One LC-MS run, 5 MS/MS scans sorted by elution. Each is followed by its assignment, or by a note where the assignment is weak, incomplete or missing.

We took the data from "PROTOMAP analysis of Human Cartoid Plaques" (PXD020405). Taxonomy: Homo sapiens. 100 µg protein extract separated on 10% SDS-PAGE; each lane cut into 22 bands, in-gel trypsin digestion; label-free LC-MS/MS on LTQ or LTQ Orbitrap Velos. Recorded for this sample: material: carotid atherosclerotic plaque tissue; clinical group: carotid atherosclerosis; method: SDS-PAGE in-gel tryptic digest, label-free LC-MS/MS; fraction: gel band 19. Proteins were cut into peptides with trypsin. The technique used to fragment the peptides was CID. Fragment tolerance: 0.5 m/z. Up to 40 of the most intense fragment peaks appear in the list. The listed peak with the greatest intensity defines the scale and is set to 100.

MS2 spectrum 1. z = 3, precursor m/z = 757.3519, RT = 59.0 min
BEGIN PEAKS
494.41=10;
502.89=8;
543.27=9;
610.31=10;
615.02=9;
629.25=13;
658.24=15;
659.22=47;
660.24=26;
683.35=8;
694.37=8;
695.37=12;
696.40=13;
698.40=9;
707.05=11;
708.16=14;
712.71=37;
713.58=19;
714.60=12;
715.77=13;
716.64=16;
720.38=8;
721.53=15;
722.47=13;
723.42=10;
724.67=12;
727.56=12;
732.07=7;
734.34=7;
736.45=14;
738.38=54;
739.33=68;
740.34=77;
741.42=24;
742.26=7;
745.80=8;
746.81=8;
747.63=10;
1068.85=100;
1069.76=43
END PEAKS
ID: unidentified
Observed mass: 2269.034 Da

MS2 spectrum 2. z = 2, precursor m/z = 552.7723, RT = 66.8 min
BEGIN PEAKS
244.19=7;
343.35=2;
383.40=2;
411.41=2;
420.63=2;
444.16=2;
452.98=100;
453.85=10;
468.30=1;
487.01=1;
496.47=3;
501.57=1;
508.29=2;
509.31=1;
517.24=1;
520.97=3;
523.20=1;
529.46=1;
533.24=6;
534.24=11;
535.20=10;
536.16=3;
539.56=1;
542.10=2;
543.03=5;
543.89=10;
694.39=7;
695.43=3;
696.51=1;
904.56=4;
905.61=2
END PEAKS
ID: LSPLGEE[Carbamidomethyl]M[Oxidation]R, tentative; else LSPLGE[Carbamidomethyl]EM[Oxidation]R, speculative
Too few site-determining ions to place the modification firmly.
Observed mass: 1103.530 Da
Fragment ions for the first candidate: 452.98 [y7(2+)], 496.47 [y8(2+)], 543.89 [p-H2O(2+)], 694.39 [y5], 695.43 [y5 M+1], 904.56 [y7], 905.61 [y7 M+1]

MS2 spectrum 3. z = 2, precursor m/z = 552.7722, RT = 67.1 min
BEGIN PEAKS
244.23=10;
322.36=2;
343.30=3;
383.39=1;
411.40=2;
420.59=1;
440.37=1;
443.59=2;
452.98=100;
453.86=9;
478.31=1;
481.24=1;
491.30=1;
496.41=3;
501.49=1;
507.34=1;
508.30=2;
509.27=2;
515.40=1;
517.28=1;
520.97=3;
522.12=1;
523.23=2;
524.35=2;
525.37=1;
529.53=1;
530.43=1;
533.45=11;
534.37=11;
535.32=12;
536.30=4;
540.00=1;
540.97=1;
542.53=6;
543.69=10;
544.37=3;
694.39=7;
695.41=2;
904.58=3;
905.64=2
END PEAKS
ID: LSPLGEE[Carbamidomethyl]M[Oxidation]R, tentative
Observed mass: 1103.530 Da
Fragment ions: 322.36 [y2], 411.40 [b4], 452.98 [y7(2+)], 496.41 [y8(2+)], 508.30 [y3], 543.69 [p-H2O(2+)], 694.39 [y5], 695.41 [y5 M+1], 904.58 [y7], 905.64 [y7 M+1]

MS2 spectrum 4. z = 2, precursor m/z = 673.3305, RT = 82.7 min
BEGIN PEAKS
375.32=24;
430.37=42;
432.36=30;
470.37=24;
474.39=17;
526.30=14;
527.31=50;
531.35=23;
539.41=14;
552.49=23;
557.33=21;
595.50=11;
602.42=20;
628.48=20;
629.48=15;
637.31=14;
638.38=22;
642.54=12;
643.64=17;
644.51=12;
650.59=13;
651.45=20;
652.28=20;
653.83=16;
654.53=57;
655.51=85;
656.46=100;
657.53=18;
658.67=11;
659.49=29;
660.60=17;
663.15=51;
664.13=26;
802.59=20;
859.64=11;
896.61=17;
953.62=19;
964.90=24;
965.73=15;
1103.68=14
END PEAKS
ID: ELD[Carbamidomethyl]ESLQVAER, speculative; else ELDE[Carbamidomethyl]SLQVAER, speculative; else ELDESLQVAE[Carbamidomethyl]R, speculative
Too few site-determining ions to place the modification firmly.
Observed mass: 1344.646 Da
Fragment ions for the first candidate: 375.32 [y3], 474.39 [y4], 526.30 [b4-H2O], 552.49 [y9(2+)], 602.42 [y5], 802.59 [y7], 953.62 [b8-H2O], 1103.68 [y9]

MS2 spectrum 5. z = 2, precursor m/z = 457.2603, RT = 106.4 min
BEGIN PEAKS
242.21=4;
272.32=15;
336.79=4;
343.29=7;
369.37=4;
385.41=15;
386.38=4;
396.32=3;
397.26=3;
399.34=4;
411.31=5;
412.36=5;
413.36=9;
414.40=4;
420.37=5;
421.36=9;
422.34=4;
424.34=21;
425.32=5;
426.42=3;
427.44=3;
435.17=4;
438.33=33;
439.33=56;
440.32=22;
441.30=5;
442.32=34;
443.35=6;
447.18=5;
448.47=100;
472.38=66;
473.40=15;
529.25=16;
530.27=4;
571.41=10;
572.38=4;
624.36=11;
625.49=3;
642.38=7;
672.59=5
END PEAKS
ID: GGVDVTLPR, speculative; else ASLAADIPR, speculative
The fragments do not clearly separate these candidates.
Observed mass: 912.506 Da
Fragment ions for the first candidate: 272.32 [y2], 385.41 [y3], 386.38 [y3 M+1], 448.47 [p-H2O(2+)], 529.25 [b6], 530.27 [b6 M+1], 624.36 [b7-H2O], 625.49 [b7-H2O M+1], 642.38 [b7]